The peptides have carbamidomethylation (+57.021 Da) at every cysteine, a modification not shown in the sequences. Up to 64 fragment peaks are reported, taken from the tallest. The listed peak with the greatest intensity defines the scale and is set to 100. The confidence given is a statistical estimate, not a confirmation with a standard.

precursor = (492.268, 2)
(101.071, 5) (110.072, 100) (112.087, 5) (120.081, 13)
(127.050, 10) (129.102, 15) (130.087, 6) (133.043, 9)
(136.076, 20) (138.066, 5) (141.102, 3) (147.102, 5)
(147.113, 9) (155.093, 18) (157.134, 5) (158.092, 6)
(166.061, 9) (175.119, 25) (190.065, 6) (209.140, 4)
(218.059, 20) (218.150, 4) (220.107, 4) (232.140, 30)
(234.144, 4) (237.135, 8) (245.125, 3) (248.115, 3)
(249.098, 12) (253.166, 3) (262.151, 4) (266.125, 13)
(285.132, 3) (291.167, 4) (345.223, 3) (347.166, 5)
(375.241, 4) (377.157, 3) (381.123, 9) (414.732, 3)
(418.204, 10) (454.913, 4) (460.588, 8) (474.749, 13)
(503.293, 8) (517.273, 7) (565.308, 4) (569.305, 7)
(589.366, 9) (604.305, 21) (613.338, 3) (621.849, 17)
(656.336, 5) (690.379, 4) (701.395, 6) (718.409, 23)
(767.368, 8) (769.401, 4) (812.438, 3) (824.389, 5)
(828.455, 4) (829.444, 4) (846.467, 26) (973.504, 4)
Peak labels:
y1	175.119
y2	262.151
y5	589.366
y6	718.409
y7	846.467
b2	266.125
y1-NH3	158.092
y2-NH3	245.125
y7-H2O	828.455
y7-NH3	829.444
y7-H2O^2	414.732
b2-H2O	248.115
b2-NH3	249.098
b3-H2O	377.157
immonium Q	101.071
immonium H	110.072
immonium R-NH3	112.087
Proposed peptide: HQETLLSR
Est. probability: 99%
PTMs: none
Share of listed intensity explained: 40%
Backbone bonds with an ion: 5 of 7
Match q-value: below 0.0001
Protein's organism: Chlamydomonas reinhardtii
Residues the ladder does not order: T4-L6

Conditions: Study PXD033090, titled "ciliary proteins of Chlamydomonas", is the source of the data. The sample comes from Chlamydomonas reinhardtii. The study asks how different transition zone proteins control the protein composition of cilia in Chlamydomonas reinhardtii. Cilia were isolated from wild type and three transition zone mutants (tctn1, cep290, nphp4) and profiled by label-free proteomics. Experimental condition: strain: 21gr (CC-1690, mt+); genotype: wild type; material: cilia. Digestion was done with trypsin. The spectra come from Q Exactive HF, and fragmentation was by HCD.